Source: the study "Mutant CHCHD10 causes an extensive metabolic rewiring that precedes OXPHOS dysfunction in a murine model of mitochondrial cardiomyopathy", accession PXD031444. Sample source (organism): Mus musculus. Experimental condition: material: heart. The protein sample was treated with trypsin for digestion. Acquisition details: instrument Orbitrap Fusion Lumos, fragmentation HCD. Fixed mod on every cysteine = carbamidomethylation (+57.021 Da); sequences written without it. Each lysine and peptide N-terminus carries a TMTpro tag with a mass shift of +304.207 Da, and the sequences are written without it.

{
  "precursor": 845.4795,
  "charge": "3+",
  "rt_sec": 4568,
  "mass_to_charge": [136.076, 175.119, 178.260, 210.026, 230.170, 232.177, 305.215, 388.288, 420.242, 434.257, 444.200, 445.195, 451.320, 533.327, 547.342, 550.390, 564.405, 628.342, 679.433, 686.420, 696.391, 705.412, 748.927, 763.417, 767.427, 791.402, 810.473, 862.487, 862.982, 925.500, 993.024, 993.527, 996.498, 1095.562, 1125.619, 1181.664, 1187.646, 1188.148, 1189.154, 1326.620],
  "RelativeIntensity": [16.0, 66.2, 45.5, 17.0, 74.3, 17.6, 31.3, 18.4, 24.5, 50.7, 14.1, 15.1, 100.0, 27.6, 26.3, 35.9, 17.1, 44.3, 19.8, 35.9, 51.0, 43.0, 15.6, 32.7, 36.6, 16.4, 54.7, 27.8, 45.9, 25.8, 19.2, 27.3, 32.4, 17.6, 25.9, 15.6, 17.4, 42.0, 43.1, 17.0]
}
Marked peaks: 305.215 cleaved tag; 434.257 b1; 451.320 y1; 547.342 b2; 550.390 y2; 679.433 y3; 705.412 b7^2; 748.927 b8^2; 763.417 b4; 810.473 y4; 862.487 b5; 862.982 b10^2; 925.500 y5; 993.024 b12^2; 993.527 b12^2 iso1; 1125.619 y7
Match: ELSEVKDSLDMEVK (confident, 99%)
Modifications: only the fixed ones; Formula: C92[13C]21H191N19[15N]6O36S; Calculated monoisotopic mass: 2533.4131 Da; Precursor error: +1.4 ppm; Matched intensity: 45%; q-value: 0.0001; Protein: Endophilin-A1 (Sh3gl2, Q62420); Order not shown by the fragments: S3-E4, K6-D7